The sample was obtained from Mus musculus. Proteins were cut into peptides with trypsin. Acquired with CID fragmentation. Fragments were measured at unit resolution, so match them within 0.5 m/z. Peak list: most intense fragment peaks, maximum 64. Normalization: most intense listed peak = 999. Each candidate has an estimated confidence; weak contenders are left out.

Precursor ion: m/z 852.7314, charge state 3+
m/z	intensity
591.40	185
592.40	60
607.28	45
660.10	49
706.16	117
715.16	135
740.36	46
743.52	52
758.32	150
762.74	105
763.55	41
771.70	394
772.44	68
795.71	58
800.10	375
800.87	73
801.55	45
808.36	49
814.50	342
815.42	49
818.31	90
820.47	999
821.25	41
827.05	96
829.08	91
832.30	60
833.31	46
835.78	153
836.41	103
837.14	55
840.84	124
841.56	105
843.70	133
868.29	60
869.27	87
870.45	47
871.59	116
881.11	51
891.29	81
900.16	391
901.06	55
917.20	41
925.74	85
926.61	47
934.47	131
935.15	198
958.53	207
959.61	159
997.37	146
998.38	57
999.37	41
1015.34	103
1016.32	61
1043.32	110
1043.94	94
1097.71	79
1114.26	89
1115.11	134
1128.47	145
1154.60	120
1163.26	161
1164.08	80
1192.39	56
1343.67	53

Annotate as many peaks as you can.
591.40 -> y_5, 758.32 -> y_6 +S(+79.97), 1015.34 -> y_8 +EQ, 1128.47 -> y_9 +I, 1343.67 -> y_11 +SQ, 800.10 -> y_14 2+ +PGT, 843.70 -> y_15 2+ +S, 743.52 -> b_7, 871.59 -> b_8 +Q, 958.53 -> b_9 +S, 607.28 -> b_12 2+ +PGT, 715.16 -> b_14 2+ +SQ, 771.70 -> b_15 2+ +I, 836.41 -> b_16 2+ +E, 900.16 -> b_17 2+ +Q, 1097.71 -> b_20 2+ +S(+79.97)PM, 1163.26 -> b_21 2+ +M, 740.36 -> y_6-H2O, 868.29 -> y_7-H2O, 997.37 -> y_8-H2O, 827.05 -> b_16-H2O 2+, 934.47 -> b_18-H3PO4 2+, 1114.26 -> b_21-H3PO4 2+, 820.47 -> parent-H3PO4 3+, 592.40 -> y_5 M+1, 959.61 -> b_9 M+1, 1016.32 -> y_8 M+1

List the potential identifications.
{"TARPFGIQSPGTSQIEQS(+79.97)PMMGR": 0.99}

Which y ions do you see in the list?
y5, y6, y8, y9, y11, y14 and y15.

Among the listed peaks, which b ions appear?
b7, b8, b9, b12, b14, b15, b16, b17, b20 and b21.